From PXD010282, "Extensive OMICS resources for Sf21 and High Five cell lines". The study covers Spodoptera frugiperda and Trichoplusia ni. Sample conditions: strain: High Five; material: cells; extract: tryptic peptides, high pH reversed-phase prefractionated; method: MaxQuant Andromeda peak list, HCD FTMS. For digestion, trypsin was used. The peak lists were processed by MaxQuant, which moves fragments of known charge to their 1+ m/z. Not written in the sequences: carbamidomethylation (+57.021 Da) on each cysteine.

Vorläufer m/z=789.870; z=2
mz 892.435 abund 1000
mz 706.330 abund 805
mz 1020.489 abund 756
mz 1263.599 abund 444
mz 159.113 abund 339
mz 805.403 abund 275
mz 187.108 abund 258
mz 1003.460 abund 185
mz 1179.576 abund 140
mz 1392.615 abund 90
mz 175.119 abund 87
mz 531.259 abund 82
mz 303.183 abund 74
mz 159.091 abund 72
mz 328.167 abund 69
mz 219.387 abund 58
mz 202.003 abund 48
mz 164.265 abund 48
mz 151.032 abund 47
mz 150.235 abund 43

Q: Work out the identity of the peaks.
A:
ion	m/z
y1	175.119
y2	303.183
y6	706.330
y7	805.403
y8	892.435
y9	1020.489
y11	1263.599
y12	1392.615
b2	187.108
y9-NH3	1003.460
a2	159.113
immonium W	159.091

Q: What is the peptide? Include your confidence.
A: SVEGWQSVGTMNQR (99%)

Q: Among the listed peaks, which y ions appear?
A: y1, y2, y6, y7, y8, y9, y11 and y12.

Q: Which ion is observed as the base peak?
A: Ion y8 is the peak at m/z 892.435: the last 8 residues (SVGTMNQR), charge 1+.

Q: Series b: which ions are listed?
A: b2.

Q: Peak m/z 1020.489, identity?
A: The peak at m/z 1020.489 is assigned to y9, which represents the last 9 residues (QSVGTMNQR), charge 1+.